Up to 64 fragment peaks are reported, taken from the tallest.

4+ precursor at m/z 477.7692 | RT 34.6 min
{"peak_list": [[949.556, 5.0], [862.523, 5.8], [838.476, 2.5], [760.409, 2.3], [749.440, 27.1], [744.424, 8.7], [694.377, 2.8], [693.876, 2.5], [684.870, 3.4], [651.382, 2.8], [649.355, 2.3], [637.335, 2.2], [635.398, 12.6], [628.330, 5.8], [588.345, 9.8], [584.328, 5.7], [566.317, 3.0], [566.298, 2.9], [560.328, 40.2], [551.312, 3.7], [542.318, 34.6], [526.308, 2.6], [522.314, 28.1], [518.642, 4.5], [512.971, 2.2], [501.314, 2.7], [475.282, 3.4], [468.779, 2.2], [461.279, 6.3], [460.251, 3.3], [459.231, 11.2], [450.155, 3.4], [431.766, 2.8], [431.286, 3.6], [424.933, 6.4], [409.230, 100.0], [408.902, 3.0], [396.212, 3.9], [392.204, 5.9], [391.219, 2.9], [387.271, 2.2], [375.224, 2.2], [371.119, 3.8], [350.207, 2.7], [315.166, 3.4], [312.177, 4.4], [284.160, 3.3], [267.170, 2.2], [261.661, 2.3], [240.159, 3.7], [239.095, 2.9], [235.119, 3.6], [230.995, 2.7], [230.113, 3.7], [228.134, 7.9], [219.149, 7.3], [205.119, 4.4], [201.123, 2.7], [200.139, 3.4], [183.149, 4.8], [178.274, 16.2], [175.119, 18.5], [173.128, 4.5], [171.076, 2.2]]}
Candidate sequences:
#1 KFSC(+57.02)IPEAILNLPHLR (confidence 85%)
#2 another sequence or form (confidence 15%)
Mods: carbamidomethylation on C4
Formula: C87H142N24O22S
Calculated monoisotopic mass: 1907.0451 Da
Matched intensity: 25%
Termini: one end was not made by the enzyme
Fragment assignments: 175.12 y1; 522.31 y4; 261.66 y4(2+); 635.40 y5; 749.44 y6; 375.22 y6(2+); 862.52 y7; 431.77 y7(2+); 588.35 y10(2+); 637.34 b11(2+); 693.88 b12(2+); 628.33 b11-H2O(2+); 684.87 b12-H2O(2+); 694.38 b12(2+) M+1

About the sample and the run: Proteins were proteolysed with trypsin. Spectra were acquired on Orbitrap Fusion Lumos.